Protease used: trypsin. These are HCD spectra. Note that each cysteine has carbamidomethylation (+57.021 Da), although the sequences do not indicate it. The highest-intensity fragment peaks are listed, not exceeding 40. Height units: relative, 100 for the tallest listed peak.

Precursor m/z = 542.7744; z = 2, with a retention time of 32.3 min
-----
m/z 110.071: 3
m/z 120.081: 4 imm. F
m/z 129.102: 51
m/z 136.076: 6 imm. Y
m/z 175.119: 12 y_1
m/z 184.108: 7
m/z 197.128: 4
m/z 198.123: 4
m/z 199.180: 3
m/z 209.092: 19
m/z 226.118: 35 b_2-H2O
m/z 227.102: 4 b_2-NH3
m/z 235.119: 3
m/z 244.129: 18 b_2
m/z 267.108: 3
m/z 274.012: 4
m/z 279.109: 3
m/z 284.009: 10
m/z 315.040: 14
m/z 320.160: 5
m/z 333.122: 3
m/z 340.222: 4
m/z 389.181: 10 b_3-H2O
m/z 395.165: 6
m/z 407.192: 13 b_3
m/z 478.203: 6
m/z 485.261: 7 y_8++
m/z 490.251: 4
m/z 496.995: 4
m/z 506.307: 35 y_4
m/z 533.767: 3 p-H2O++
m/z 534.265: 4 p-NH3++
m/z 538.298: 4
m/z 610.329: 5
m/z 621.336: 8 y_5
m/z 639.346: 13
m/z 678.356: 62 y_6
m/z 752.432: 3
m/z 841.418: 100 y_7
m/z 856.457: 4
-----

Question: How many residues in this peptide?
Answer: Residue count: 9.

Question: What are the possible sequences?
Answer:
- N[Deamidated]KYGDAFIR, probability 99%

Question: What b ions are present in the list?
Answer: b2 and b3.

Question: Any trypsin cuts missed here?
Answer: 1 missed: after K2.